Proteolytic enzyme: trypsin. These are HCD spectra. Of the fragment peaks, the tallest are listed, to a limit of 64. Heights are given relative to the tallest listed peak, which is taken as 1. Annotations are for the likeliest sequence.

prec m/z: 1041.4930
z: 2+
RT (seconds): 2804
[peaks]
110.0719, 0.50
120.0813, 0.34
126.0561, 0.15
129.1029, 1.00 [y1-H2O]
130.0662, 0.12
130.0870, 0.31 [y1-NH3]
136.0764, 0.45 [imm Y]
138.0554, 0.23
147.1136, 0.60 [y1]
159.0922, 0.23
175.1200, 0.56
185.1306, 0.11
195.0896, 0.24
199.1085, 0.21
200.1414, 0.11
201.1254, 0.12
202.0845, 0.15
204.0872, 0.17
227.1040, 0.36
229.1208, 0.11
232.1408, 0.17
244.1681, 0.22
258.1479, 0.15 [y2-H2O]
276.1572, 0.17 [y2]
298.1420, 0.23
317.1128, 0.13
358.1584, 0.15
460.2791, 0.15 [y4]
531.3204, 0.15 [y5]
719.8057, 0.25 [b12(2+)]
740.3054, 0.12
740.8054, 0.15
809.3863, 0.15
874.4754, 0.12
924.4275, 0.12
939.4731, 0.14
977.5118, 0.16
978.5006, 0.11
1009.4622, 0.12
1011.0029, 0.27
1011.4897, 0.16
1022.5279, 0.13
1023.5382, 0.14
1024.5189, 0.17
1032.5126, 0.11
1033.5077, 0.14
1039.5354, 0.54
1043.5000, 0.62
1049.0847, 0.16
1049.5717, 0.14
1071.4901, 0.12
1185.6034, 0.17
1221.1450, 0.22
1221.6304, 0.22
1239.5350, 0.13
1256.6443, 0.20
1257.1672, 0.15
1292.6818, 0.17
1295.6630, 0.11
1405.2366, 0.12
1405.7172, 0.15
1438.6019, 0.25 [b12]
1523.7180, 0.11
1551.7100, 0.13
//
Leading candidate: REEMANESYEQAIAALEK
Match confidence: likely
Observed mass: 2080.971 Da